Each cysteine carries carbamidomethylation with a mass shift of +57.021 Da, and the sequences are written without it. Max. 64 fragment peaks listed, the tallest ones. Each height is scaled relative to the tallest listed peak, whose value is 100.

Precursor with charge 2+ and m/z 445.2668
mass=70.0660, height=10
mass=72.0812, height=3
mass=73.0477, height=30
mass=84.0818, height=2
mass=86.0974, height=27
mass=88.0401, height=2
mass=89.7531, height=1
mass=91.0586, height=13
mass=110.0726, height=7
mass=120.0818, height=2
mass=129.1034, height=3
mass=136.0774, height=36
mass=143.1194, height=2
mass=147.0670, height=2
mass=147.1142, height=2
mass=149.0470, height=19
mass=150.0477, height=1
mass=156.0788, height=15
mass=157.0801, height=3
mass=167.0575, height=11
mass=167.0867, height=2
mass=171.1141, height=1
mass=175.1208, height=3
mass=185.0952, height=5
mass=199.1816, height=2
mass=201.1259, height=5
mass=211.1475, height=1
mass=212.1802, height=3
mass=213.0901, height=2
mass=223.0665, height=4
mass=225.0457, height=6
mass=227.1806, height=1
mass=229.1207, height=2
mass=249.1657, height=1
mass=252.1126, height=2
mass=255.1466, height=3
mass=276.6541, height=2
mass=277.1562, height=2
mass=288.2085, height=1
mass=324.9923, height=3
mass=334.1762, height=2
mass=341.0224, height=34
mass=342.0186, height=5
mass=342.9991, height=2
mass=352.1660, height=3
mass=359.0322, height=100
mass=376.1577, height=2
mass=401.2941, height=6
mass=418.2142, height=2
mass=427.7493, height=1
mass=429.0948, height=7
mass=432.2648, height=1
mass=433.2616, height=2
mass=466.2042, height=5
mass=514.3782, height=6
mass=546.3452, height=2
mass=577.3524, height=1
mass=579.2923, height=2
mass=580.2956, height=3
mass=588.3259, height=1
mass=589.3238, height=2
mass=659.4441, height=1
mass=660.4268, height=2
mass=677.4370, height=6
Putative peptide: DPYIIIR
Match probability: 65%
Alternative assignments: something unlisted - 35%
Peak assignments: 70.0660 -> immonium P, 86.0974 -> immonium L/I, 88.0401 -> a_1+, 136.0774 -> immonium Y, 175.1208 -> y_1+, 185.0952 -> a_2+, 213.0901 -> b_2+, 288.2085 -> y_2+, 376.1577 -> b_3+, 401.2941 -> y_3+, 514.3782 -> y_4+, 660.4268 -> y_5-NH3+, 677.4370 -> y_5+

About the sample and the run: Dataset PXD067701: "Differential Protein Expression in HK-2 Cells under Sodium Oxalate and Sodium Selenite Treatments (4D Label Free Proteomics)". Species: Homo sapiens. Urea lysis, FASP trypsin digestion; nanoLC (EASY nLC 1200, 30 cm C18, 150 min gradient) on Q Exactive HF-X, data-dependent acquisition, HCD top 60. The sample: strain: HK-2; material: cells. Protein cleavage by trypsin. The spectra were recorded with HCD fragmentation.